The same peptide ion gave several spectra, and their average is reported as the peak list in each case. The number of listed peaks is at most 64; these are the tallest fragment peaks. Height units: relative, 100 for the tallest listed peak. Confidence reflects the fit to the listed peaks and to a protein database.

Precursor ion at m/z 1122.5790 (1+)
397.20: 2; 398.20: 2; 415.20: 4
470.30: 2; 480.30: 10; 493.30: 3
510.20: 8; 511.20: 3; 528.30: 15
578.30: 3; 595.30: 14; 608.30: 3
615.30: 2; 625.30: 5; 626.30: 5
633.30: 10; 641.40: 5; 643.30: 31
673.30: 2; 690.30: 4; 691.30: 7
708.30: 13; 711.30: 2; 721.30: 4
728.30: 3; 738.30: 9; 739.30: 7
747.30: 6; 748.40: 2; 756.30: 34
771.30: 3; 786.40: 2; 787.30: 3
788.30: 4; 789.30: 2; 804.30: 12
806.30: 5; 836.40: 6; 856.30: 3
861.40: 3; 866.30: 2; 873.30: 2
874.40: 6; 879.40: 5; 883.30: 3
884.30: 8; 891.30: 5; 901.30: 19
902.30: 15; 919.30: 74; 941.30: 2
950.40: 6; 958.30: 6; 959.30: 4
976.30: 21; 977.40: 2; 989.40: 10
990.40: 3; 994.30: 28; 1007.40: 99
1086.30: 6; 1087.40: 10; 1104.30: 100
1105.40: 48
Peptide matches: {"DGNKLDLYGK": "99%"}
Elemental formula: C49H79N13O17 | Theoretical neutral mass: 1121.5717 Da | Matched intensity: 62% | Bonds covered: 7 of 9
Interpreted peaks:
y4 480.30
b5-H2O 510.20
b5-H2O iso1 511.20
b5 528.30
y5 595.30
b6 643.30
y6 708.30
b7-H2O 738.30
b7 756.30
b8-H2O 901.30
b8 919.30
b9 976.30
b9 iso1 977.40
y9-H2O 989.40
y9-H2O iso1 990.40
y9 1007.40
precursor-H2O 1104.30

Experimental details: Species sampled: Escherichia coli. The data were collected using CID fragmentation. The fragment scans are low resolution (about ±0.5 m/z).